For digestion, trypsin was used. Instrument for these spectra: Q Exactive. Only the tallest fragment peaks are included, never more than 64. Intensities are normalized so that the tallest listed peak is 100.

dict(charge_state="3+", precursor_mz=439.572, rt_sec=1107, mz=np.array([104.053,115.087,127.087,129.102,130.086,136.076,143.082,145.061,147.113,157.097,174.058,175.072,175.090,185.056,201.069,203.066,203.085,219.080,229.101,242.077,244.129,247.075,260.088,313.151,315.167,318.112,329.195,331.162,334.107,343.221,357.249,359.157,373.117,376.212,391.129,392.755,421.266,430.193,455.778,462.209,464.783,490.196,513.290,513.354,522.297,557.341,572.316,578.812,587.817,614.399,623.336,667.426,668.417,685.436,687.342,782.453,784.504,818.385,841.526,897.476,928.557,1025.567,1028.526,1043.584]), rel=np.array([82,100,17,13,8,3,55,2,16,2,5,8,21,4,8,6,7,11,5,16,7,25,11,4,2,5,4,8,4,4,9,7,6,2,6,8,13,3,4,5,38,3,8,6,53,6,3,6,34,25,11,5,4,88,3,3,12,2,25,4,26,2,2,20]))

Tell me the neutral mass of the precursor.
1315.694 Da; that is (m/z − 1.00728) times 3.

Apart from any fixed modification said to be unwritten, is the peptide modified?
Negative.

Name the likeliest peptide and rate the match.
- AAMDSGVATRPIK	confident

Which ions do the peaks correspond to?
m/z 115.087: a2+
m/z 685.436: y6+
m/z 104.053: imm. M
m/z 143.082: b2+
m/z 522.297: y10++
m/z 464.783: y9++
m/z 587.817: y11++
m/z 928.557: y9+
m/z 841.526: y8+
m/z 247.075: int(MD)
m/z 614.399: y5+
m/z 175.090: int(AM-CO)
m/z 1043.584: y10+
m/z 147.113: y1+
m/z 242.077: int(DSG-H2O)
m/z 421.266: y8++
m/z 129.102: y1-H2O+
m/z 784.504: y7+
m/z 260.088: int(DSG)
m/z 623.336: y12++
m/z 219.080: int(MD-CO)
m/z 357.249: y3+
m/z 130.086: y1-NH3+
m/z 513.290: y10-H2O++
m/z 392.755: y7++
m/z 175.072: int(DS-CO)
m/z 244.129: int(SGV)
m/z 203.085: int(AM)
m/z 359.157: int(DSGV)
m/z 513.354: y4+
m/z 203.066: int(DS)
m/z 391.129: int(MDSG)
m/z 578.812: y11-H2O++
m/z 318.112: int(AMD)
m/z 667.426: y6-H2O+
m/z 334.107: int(MDS)
m/z 343.221: y6++
m/z 185.056: int(DS-H2O)
m/z 455.778: y9-H2O++
m/z 329.195: int(ATR)
m/z 145.061: int(SG)
m/z 157.097: int(GV)
m/z 315.167: int(SGVA)
m/z 1025.567: y10-H2O+